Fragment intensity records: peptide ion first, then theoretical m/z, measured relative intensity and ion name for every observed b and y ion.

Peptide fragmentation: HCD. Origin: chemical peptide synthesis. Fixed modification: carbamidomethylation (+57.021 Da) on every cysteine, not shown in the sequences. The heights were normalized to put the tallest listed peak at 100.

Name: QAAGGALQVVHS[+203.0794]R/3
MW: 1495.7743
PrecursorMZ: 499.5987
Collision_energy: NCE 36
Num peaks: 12
175.119 60 y1
200.103 78 b2
271.140 26 b3
328.162 9 b4
385.183 7 b5
456.220 8 b6
465.230 35 y2
569.304 8 b7
602.289 86 y3
701.358 100 y4
800.426 78 y5
928.485 57 y6

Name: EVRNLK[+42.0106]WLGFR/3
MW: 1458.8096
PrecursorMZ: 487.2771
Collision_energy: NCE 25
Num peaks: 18
175.119 3 y1
246.650 6 y4²⁺
322.187 3 y2
339.690 8 y5²⁺
379.209 78 y3
391.730 13 b6²⁺
424.742 5 y6²⁺
484.769 12 b7²⁺
492.293 57 y4
499.262 3 b4
541.311 3 b8²⁺
612.346 14 b5
616.357 17 y9²⁺
665.891 3 y10²⁺
678.372 100 y5
782.452 30 b6
848.478 5 y6
968.531 12 b7

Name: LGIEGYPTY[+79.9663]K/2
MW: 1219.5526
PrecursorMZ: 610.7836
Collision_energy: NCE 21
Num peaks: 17
147.113 5 y1
171.113 7 b2
284.197 24 b3
390.142 3 y2
413.239 40 b4
469.189 5 y7²⁺
470.261 8 b5
491.190 2 y3
525.731 38 y8²⁺
554.242 11 y9²⁺
588.243 100 y4
633.324 36 b6
751.306 21 y5
808.328 84 y6
937.370 60 y7
1050.454 6 y8
1107.476 18 y9

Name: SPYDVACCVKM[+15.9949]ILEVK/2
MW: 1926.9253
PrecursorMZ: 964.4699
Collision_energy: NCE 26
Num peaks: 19
147.113 31 y1
246.181 84 y2
375.224 70 y3
463.182 100 b4
488.308 54 y4
562.251 78 b5
601.392 26 y5
633.288 94 b6
733.382 61 y12²⁺
790.896 35 y13²⁺
841.883 73 b14²⁺
872.428 35 y14²⁺
876.522 27 y7
891.417 72 b15²⁺
920.954 21 y15²⁺
1052.418 28 b9
1295.652 34 y10
1366.689 89 y11
1553.716 25 b13

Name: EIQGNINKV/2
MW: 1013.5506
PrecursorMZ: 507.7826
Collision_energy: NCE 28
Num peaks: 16
118.086 9 y1
243.134 21 b2
246.181 22 y2
360.224 32 y3
371.193 9 b3
386.719 15 y7²⁺
443.261 4 y8²⁺
473.308 14 y4
542.257 3 b5
587.351 11 y5
644.373 100 y6
655.341 10 b6
769.384 1 b7
772.431 62 y7
885.515 2 y8
897.479 2 b8

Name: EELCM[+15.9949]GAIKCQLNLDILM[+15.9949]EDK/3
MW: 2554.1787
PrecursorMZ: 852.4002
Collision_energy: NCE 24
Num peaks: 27
147.113 10 y1
259.092 35 b2
372.177 20 b3
391.182 15 y3
532.207 10 b4
538.218 25 y4
553.774 10 y9²⁺
610.316 10 y10²⁺
651.302 30 y5
668.788 10 b11²⁺
725.330 20 b12²⁺
754.360 10 y12²⁺
764.386 25 y6
782.352 30 b13²⁺
807.301 10 b7
818.408 100 y13²⁺
838.894 30 b14²⁺
874.950 40 y14²⁺
879.413 90 y7
920.385 25 b8
938.979 80 y16²⁺
992.497 55 y8
1012.497 45 y17²⁺
1092.512 75 y18²⁺
1106.540 95 y9
1149.054 25 y19²⁺
1219.624 25 y10

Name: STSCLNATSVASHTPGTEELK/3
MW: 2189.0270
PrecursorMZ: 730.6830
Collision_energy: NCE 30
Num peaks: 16
147.113 22 y1
189.087 54 b2
260.197 28 y2
585.293 8 y11²⁺
678.344 14 y13²⁺
728.868 29 y14²⁺
764.386 32 y15²⁺
773.404 100 y7
821.408 73 y16²⁺
874.452 26 y8
877.950 54 y17²⁺
957.965 24 y18²⁺
1001.481 40 y19²⁺
1011.511 23 y9
1098.543 26 y10
1169.580 32 y11

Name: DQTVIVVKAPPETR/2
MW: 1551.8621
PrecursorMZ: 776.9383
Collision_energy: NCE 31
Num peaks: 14
175.119 16 y1
244.093 34 b2
276.167 34 y2
345.140 38 b3
444.209 33 b4
557.293 16 b5
599.315 98 y5
656.361 14 b6
670.352 84 y6
798.447 86 y7
897.515 74 y8
954.562 17 b9
996.584 100 y9
1109.668 88 y10